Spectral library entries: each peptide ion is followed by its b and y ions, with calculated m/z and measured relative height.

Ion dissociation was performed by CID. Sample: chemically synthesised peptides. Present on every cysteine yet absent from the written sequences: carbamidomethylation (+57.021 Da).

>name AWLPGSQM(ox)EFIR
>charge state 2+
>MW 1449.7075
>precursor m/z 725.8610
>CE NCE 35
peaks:
1) 258.124(9) = b2
2) 288.203(1) = y2
3) 371.208(7) = b3
4) 435.271(1) = y3
5) 463.724(1) = y7^2+
6) 468.261(1) = b4
7) 492.234(1) = y8^2+
8) 525.282(1) = b5
9) 540.761(100) = y9^2+
10) 564.314(1) = y4
11) 597.303(28) = y10^2+
12) 612.314(1) = b6
13) 690.342(1) = y11^2+
14) 711.349(1) = y5
15) 740.373(1) = b7
16) 839.408(1) = y6
17) 887.408(1) = b8
18) 926.440(1) = y7
19) 983.461(1) = y8
20) 1016.451(1) = b9
21) 1080.514(36) = y9
22) 1163.519(1) = b10
23) 1193.598(2) = y10
24) 1276.603(1) = b11

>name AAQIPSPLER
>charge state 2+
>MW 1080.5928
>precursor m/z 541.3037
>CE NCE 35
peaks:
1) 175.119(1) = y1
2) 271.140(25) = b3
3) 301.169(1) = y5^2+
4) 304.162(1) = y2
5) 349.695(1) = y6^2+
6) 384.224(36) = b4
7) 406.237(1) = y7^2+
8) 417.246(1) = y3
9) 470.267(10) = y8^2+
10) 481.277(2) = b5
11) 505.785(1) = y9^2+
12) 514.298(2) = y4
13) 568.309(1) = b6
14) 601.330(3) = y5
15) 665.362(1) = b7
16) 698.383(100) = y6
17) 778.446(1) = b8
18) 811.467(11) = y7
19) 907.488(1) = b9
20) 939.526(1) = y8

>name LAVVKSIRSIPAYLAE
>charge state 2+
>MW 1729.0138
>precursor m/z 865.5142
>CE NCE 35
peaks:
1) 284.197(6) = b3
2) 332.182(8) = y3
3) 383.265(4) = b4
4) 434.292(1) = b8^2+
5) 495.245(3) = y4
6) 510.280(1) = y9^2+
7) 511.360(2) = b5
8) 534.350(2) = b10^2+
9) 566.282(1) = y5
10) 598.392(3) = b6
11) 610.338(1) = y11^2+
12) 618.395(4) = b12^2+
13) 663.335(62) = y6
14) 674.385(5) = y12^2+
15) 699.927(20) = b13^2+
16) 711.476(3) = b7
17) 723.919(5) = y13^2+
18) 756.469(37) = b14^2+
19) 773.454(3) = y14^2+
20) 776.419(4) = y7
21) 791.988(39) = b15^2+
22) 808.972(1) = y15^2+
23) 867.577(1) = b8
24) 954.609(4) = b9
25) 1019.552(8) = y9
26) 1067.693(100) = b10
27) 1132.636(5) = y10
28) 1164.746(5) = b11
29) 1219.668(20) = y11
30) 1235.783(9) = b12
31) 1347.763(5) = y12
32) 1398.847(7) = b13
33) 1446.832(2) = y13
34) 1511.931(1) = b14
35) 1545.900(1) = y14
36) 1582.968(1) = b15

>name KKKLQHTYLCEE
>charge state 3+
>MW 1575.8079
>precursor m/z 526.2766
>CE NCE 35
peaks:
1) 148.060(1) = y1
2) 257.197(1) = b2
3) 277.103(2) = y2
4) 382.250(1) = b6^2+
5) 385.292(1) = b3
6) 432.774(1) = b7^2+
7) 437.134(4) = y3
8) 476.197(1) = y7^2+
9) 498.376(1) = b4
10) 514.306(23) = b8^2+
11) 540.227(1) = y8^2+
12) 550.218(1) = y4
13) 570.848(18) = b9^2+
14) 596.769(1) = y9^2+
15) 626.435(1) = b5
16) 650.863(38) = b10^2+
17) 660.816(1) = y10^2+
18) 713.281(1) = y5
19) 715.385(100) = b11^2+
20) 724.864(5) = y11^2+
21) 763.494(1) = b6
22) 814.329(1) = y6
23) 864.541(1) = b7
24) 951.388(1) = y7
25) 1192.530(1) = y9

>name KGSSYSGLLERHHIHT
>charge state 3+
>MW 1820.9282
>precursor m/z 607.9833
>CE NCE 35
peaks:
1) 186.124(1) = b2
2) 254.137(1) = y4^2+
3) 257.124(15) = y2
4) 262.129(1) = b5^2+
5) 273.156(1) = b3
6) 305.645(1) = b6^2+
7) 322.667(1) = y5^2+
8) 334.156(1) = b7^2+
9) 360.188(2) = b4
10) 370.208(6) = y3
11) 400.717(6) = y6^2+
12) 447.240(2) = b9^2+
13) 465.239(2) = y7^2+
14) 507.267(8) = y4
15) 511.761(4) = b10^2+
16) 521.781(6) = y8^2+
17) 523.251(8) = b5
18) 578.323(12) = y9^2+
19) 589.812(50) = b11^2+
20) 610.283(1) = b6
21) 644.326(5) = y5
22) 650.349(5) = y11^2+
23) 658.341(13) = b12^2+
24) 667.305(2) = b7
25) 726.871(31) = b13^2+
26) 731.881(8) = y12^2+
27) 775.397(15) = y13^2+
28) 780.389(4) = b8
29) 783.413(100) = b14^2+
30) 800.427(6) = y6
31) 818.913(18) = y14^2+
32) 847.424(87) = y15^2+
33) 851.942(16) = b15^2+
34) 893.473(2) = b9
35) 929.470(1) = y7
36) 1022.515(2) = b10
37) 1042.554(1) = y8
38) 1178.616(1) = b11
39) 1299.692(1) = y11
40) 1315.675(1) = b12

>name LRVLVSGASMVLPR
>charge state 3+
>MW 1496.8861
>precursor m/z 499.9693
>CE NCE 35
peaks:
1) 175.119(6) = y1
2) 185.134(6) = b3^2+
3) 242.666(2) = y4^2+
4) 270.192(2) = b2
5) 272.172(29) = y2
6) 291.210(1) = b5^2+
7) 308.186(7) = y5^2+
8) 334.726(3) = b6^2+
9) 351.702(16) = y6^2+
10) 363.237(5) = b7^2+
11) 369.261(4) = b3
12) 385.256(75) = y3
13) 387.221(12) = y7^2+
14) 398.756(17) = b8^2+
15) 415.731(5) = y8^2+
16) 442.272(31) = b9^2+
17) 459.247(8) = y9^2+
18) 482.345(74) = b4
19) 484.324(100) = y4
20) 507.792(26) = b10^2+
21) 508.781(4) = y10^2+
22) 557.326(50) = b11^2+
23) 565.324(3) = y11^2+
24) 581.413(8) = b5
25) 613.868(52) = b12^2+
26) 615.365(25) = y5
27) 662.394(6) = b13^2+
28) 668.445(18) = b6
29) 692.908(4) = y13^2+
30) 702.397(12) = y6
31) 725.467(6) = b7
32) 773.434(3) = y7
33) 796.504(12) = b8
34) 830.455(1) = y8
35) 883.536(9) = b9
36) 917.487(1) = y9
37) 1014.576(3) = b10
38) 1016.556(1) = y10
39) 1113.645(1) = b11

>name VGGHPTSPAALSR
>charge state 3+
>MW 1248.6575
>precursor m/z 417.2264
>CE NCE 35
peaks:
1) 157.097(3) = b2
2) 175.119(2) = y1
3) 176.092(1) = b4^2+
4) 188.121(3) = y3^2+
5) 223.640(8) = y4^2+
6) 224.619(1) = b5^2+
7) 259.158(1) = y5^2+
8) 262.151(30) = y2
9) 275.143(3) = b6^2+
10) 307.685(100) = y6^2+
11) 318.659(7) = b7^2+
12) 351.178(13) = b4
13) 351.201(13) = y7^2+
14) 367.185(22) = b8^2+
15) 375.235(50) = y3
16) 401.725(2) = y8^2+
17) 402.704(59) = b9^2+
18) 438.222(32) = b10^2+
19) 446.272(79) = y4
20) 448.230(2) = b5
21) 450.251(19) = y9^2+
22) 494.764(15) = b11^2+
23) 517.309(22) = y5
24) 538.280(4) = b12^2+
25) 547.291(12) = y11^2+
26) 549.278(4) = b6
27) 575.802(79) = y12^2+
28) 614.362(9) = y6
29) 636.310(40) = b7
30) 701.394(4) = y7
31) 802.442(1) = y8
32) 804.400(11) = b9
33) 875.437(5) = b10
34) 899.495(1) = y9

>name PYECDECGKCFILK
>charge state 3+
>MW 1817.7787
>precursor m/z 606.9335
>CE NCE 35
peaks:
1) 187.144(1) = y3^2+
2) 260.197(4) = y2
3) 261.123(7) = b2
4) 373.281(20) = y3
5) 390.166(5) = b3
6) 433.252(3) = y7^2+
7) 513.267(17) = y8^2+
8) 520.349(5) = y4
9) 550.197(8) = b4
10) 570.210(7) = b9^2+
11) 577.788(35) = y9^2+
12) 635.302(5) = y10^2+
13) 650.226(3) = b10^2+
14) 665.224(13) = b5
15) 680.380(7) = y5
16) 715.317(29) = y11^2+
17) 779.839(100) = y12^2+
18) 780.302(100) = b12^2+
19) 794.266(5) = b6
20) 808.475(3) = y6
21) 836.844(5) = b13^2+
22) 861.370(77) = y13^2+
23) 865.496(4) = y7
24) 954.297(4) = b7
25) 1011.318(3) = b8
26) 1025.527(2) = y8
27) 1139.413(1) = b9
28) 1154.570(1) = y9
29) 1299.444(1) = b10
30) 1429.627(1) = y11
31) 1559.596(1) = b12